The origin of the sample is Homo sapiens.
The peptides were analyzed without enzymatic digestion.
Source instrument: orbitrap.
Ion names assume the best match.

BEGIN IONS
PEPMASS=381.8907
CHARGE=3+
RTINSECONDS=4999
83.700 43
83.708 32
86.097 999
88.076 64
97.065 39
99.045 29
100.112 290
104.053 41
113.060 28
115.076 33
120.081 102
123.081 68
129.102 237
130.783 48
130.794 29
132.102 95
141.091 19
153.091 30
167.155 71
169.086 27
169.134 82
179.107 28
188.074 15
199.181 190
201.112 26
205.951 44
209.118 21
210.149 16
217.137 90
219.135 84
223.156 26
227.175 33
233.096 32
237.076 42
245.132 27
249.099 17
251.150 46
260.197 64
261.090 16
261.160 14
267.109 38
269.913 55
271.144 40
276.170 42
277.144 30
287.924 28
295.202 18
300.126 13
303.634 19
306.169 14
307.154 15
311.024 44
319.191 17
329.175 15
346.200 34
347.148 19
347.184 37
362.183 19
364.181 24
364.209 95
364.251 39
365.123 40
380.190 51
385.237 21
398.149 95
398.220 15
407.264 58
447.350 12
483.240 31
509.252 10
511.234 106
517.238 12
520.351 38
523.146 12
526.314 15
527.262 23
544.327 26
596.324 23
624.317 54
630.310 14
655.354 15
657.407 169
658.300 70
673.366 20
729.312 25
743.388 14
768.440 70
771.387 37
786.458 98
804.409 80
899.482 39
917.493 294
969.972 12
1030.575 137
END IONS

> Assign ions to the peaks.
132.102,y1+
260.197,y2+
407.264,y3+
520.351,y4+
657.407,y5+
786.458,y6+
917.493,y7+
1030.575,y8+
227.175,b2+
624.317,b5+
768.440,y6-H2O+
899.482,y7-H2O+
199.181,a2+
596.324,a5+
217.137,int. LM-CO
223.156,int. HI-CO
233.096,int. ME-CO
245.132,int. LM
249.099,int. EH-H2O
251.150,int. HI
261.090,int. ME
261.160,int. IF
267.109,int. EH
276.170,int. FK
362.183,int. EHI-H2O
380.190,int. EHI
398.149,int. MEH
398.220,int. HIF
511.234,int. LMEH
526.314,int. HIFK
527.262,int. EHIF
86.097,imm. L/I
104.053,imm. M
120.081,imm. F

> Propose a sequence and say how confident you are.
LLMEHIFKL - 0.99

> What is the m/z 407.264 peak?
That's y3+ at m/z 407.264, in other words the last 3 residues (FKL), charge 1+.

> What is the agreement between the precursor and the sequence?
From the calculated m/z, 381.8913, an error of -1.7 ppm follows.